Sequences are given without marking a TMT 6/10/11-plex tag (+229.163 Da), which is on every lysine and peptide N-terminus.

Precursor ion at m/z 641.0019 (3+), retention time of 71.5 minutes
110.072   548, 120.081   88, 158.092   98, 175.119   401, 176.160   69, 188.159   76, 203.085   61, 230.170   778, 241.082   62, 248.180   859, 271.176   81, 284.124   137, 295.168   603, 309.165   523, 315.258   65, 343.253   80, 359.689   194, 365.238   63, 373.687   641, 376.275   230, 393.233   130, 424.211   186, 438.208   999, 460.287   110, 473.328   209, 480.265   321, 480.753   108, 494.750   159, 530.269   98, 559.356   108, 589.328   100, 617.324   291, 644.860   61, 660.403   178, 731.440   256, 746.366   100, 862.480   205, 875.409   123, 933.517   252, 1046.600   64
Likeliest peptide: YSHEEIAMATVTALR
ID confidence: 0.99
Mods: only the fixed ones
Elemental formula: C81[13C]4H138N21[15N]O26S
Theoretical neutral mass: 1919.9978 Da
Error: -7.2 ppm
Explained intensity: 69%
Bonds covered: 12 of 14
Protein match: Fructose-bisphosphate aldolase (ALDOA, A0A3Q2L254)
Location: 288-302
Species: Equus caballus
Stretches of unproven order: T12-L14
Peak identities:
110.072   548 <imm(H)>, 120.081   88 <?>, 158.092   98 <y1-NH3>, 175.119   401 <y1>, 176.160   69 <?>, 188.159   76 <?>, 203.085   61 <int. AM>, 230.170   778 <whole tag>, 241.082   62 <?>, 248.180   859 <?>, 271.176   81 <y2-NH3>, 284.124   137 <?>, 295.168   603 <?>, 309.165   523 <b3++>, 315.258   65 <?>, 343.253   80 <?>, 359.689   194 <?>, 365.238   63 <a1>, 373.687   641 <b4++>, 376.275   230 <?>, 393.233   130 <b1>, 424.211   186 <?>, 438.208   999 <b5++>, 460.287   110 <y4>, 473.328   209 <?>, 480.265   321 <b2>, 480.753   108 <?>, 494.750   159 <b6++>, 530.269   98 <b7++>, 559.356   108 <y5>, 589.328   100 <a3>, 617.324   291 <b3>, 644.860   61 <?>, 660.403   178 <y6>, 731.440   256 <y7>, 746.366   100 <b4>, 862.480   205 <y8>, 875.409   123 <b5>, 933.517   252 <y9>, 1046.600   64 <y10>

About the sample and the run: Biological source: Equus caballus. Conditions of this sample: strain: Thoroughbred; material: gluteus medius muscle; mixed groups: 5 RER-susceptible and 5 control horses in one TMT11 multiplex. The digest was prepared with trypsin. Recorded on Q Exactive HF.